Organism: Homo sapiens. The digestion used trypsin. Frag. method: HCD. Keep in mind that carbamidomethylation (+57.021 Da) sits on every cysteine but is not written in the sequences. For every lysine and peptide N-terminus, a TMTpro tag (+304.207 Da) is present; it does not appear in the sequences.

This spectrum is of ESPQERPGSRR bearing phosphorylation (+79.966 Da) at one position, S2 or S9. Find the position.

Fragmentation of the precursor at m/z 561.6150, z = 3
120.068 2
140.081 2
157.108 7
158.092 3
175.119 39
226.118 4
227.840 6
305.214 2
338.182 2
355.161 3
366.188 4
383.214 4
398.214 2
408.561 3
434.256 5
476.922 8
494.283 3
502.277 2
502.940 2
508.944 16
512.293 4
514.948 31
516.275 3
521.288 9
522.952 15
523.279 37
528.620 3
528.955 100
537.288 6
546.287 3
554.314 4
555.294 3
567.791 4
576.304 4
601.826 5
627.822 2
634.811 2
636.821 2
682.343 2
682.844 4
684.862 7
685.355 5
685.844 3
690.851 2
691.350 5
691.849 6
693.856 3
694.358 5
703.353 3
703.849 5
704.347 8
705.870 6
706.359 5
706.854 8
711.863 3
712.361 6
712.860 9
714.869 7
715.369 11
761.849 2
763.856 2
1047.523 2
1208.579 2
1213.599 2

There is a fit between b6^2 at 516.275 and b2 at 521.288 and S9, and none between b6^2 at 516.275 and b2 at 521.288 and S2. Modification site S9, peptide ESPQERPGS[+79.9663]RR.

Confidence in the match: firm, 98%
Fragment assignments: y1 175.119 | b1 434.256 | b2 521.288 | b6^2 516.275 | y1-18 157.108 | y1-17 158.092 | y5-98 554.314 | y10-98^2 576.304 | b9-98^2 627.822 | b10-98^2 705.870 | precursor-98^3 528.955 | PQE internal 355.161 | cleaved tag 305.214